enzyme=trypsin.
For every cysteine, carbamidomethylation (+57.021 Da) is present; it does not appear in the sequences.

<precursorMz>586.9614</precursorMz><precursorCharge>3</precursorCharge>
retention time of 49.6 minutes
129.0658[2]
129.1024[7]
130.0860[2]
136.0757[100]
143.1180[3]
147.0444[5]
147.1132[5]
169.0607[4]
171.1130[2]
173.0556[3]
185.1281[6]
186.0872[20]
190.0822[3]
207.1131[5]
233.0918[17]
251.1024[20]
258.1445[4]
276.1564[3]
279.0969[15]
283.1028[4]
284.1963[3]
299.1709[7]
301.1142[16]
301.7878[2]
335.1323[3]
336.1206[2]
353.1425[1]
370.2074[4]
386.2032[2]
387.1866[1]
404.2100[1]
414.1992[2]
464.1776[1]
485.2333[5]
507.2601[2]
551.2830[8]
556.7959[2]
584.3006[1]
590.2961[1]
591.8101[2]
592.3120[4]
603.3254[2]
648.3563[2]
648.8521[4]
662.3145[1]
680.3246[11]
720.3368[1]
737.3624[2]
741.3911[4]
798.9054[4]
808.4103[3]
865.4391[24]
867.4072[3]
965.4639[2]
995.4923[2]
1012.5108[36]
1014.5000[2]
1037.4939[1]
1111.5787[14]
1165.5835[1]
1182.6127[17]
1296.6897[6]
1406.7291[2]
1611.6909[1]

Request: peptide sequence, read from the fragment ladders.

The neutral mass of the precursor (m/z 586.9614, 3+) is 1757.862 Da.

y series from the C-terminal end, starting value H2O + H+ (19.018):
y1 147.1132: +128.0954 = K
y2 276.1564: +129.0432 = E
y3 404.2100: +128.0536 = Q
y4 551.2830: +147.0730 = F
y5 680.3246: +129.0416 = E
y6 808.4103: +128.0857 = K
y7 865.4391: +57.0288 = G
y8 1012.5108: +147.0717 = F
y9 1111.5787: +99.0679 = V
y10 1182.6127: +71.0340 = A
From the end of the y ladder to the whole peptide (MH+): 576.26 = an unassigned stretch

b series, N-terminal residue first, counted from a proton (1.007):
b2 279.0969: +278.0896 = a gap that may be D + Y, or F + M, or M + M(+15.99) (this step gives no order)
b3 336.1206: +57.0237 = G
b4 464.1776: +128.0570 = Q

Given the precursor mass, the b ion at 464.1776 and the y ion at 1182.6127 break bonds that are 113.09 apart: L/I

The steps fix (278.0896 Da)GQLAVFGKEFQEK, where a mass stands for residues that they leave open. I and L are not distinguished.

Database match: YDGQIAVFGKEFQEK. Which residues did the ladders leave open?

YD accounts for the 278.0896 gap (calc. 278.090).
Peptide mass: 1757.862 Da (calculated).

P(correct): 99%
Annotated peaks: 136.0757 imm. Y; 1012.5108 y8; 865.4391 y7; 251.1024 a2; 186.0872 GQ internal; 1182.6127 y10; 301.1142 DGQ internal; 279.0969 b2; 1111.5787 y9; 680.3246 y5; 551.2830 y4; 129.1024 y1-H2O; 299.1709 GQI internal; 185.1281 IA internal; 147.1132 y1; 370.2074 GQIA internal; 258.1445 y2-H2O; 276.1564 y2; 143.1180 AV-CO internal; 808.4103 y6; 173.0556 DG internal; 284.1963 IAV internal; 171.1130 AV internal; 648.3563 y11^2; 1406.7291 y12-NH3; 414.1992 DGQI internal; 995.4923 y8-NH3; 591.8101 y10^2; 130.0860 y1-NH3; 386.2032 y3-H2O; 336.1206 b3; 387.1866 y3-NH3; 404.2100 y3; 662.3145 y5-H2O; 464.1776 b4; 1165.5835 y10-NH3